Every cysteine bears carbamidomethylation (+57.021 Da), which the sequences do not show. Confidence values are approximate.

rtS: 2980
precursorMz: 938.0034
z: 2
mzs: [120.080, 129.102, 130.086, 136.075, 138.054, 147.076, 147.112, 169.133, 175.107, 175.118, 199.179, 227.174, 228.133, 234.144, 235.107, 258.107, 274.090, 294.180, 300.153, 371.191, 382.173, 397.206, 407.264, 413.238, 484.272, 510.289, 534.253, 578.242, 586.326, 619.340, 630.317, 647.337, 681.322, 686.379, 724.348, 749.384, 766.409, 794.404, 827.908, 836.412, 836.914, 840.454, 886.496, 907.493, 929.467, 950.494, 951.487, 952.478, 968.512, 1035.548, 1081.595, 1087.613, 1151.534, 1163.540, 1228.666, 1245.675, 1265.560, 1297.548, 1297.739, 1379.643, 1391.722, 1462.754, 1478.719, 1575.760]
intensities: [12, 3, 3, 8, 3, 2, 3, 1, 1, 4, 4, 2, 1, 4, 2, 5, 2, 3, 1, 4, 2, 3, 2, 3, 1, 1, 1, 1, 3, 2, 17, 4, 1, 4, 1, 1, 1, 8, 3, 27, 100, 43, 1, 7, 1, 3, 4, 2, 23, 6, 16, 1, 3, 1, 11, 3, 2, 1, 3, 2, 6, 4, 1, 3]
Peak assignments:
  120.080 immonium F
  136.075 immonium Y
  175.118 y1
  199.179 a2
  227.174 b2
  235.107 internal AY
  258.107 internal GEA
  300.153 internal LGE
  371.191 internal LGEA
  382.173 internal AYF
  413.238 b4
  484.272 b5
  619.340 a6
  630.317 y6
  647.337 b6
  766.409 a7
  794.404 b7
  840.454 y8
  907.493 b8
  950.494 y9-H2O
  951.487 y9-NH3
  968.512 y9
  1035.548 b9
  1081.595 y10
  1228.666 y11
  1245.675 b11
  1391.722 y12
  1462.754 y13
ID: LLGEAYFIQPLPAASER (confidence 0.99)
Modified residues: none
Molecular formula: C87H135N21O25
Backbone bonds with an ion: 9 of 16
Protein: A disintegrin and metalloproteinase with thrombospondin motifs 1 (ADAMTS1, Q9UHI8)
Position in protein: 151-167
Observed mass: 1873.992 Da

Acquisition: This sample is of Homo sapiens origin. Trypsin digestion, strong anion exchange enrichment with 0.4/0.8/1.6 M NaCl elution, chondroitinase ABC partial depolymerization; LC-MS/MS with HCD on Q Exactive (some on Orbitrap Fusion); variable collision energy and sodium adducts. Conditions of this sample: material: urine. The peptide ions were fragmented by HCD.